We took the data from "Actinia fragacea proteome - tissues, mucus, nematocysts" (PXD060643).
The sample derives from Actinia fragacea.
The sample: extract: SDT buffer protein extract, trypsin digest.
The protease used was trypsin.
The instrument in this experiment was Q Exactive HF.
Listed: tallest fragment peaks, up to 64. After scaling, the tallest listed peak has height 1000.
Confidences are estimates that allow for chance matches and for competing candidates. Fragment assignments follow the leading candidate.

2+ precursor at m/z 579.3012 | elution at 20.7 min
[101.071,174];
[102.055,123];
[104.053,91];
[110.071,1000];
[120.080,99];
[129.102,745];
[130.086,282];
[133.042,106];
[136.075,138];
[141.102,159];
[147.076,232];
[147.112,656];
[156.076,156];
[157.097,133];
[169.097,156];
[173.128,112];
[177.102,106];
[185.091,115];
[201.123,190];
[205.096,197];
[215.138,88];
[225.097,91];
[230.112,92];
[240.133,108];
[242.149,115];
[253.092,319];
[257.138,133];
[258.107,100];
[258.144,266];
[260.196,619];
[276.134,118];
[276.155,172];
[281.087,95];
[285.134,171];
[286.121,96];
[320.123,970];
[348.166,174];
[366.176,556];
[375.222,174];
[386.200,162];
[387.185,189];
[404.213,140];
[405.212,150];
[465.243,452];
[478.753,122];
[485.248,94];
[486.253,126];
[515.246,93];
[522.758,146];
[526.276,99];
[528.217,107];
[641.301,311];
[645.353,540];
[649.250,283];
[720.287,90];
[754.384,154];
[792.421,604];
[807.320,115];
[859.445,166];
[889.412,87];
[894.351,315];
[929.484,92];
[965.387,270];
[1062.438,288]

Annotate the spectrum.
  110.071 immonium H
  129.102 y1-H2O
  147.112 y1
  792.421 y7
  366.176 b3
  645.353 y6
  465.243 y8++
  253.092 internal DH
  641.301 b6
  130.086 y1-NH3
  258.144 y2-H2O
  205.096 internal FG
  201.123 a2
  387.185 y3-NH3
  348.166 b3-H2O
  101.071 immonium Q
  276.155 y2
  285.134 internal HF
  386.200 y3-H2O
  754.384 b7
  522.758 y9++
  404.213 y3
  257.138 internal HF-CO
  102.055 immonium E
  276.134 internal FGA
  242.149 internal IQ
  177.102 internal FG-CO
  258.107 internal QE
  120.080 immonium F
  230.112 internal QE-CO
  929.484 y8
  225.097 internal DH-CO

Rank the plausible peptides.
IDHFGAIQEK (near certain)

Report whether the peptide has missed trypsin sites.
Zero missed sites.

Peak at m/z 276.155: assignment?
The signal at m/z 276.155 is annotated y2: the last 2 residues (EK), charge 1+.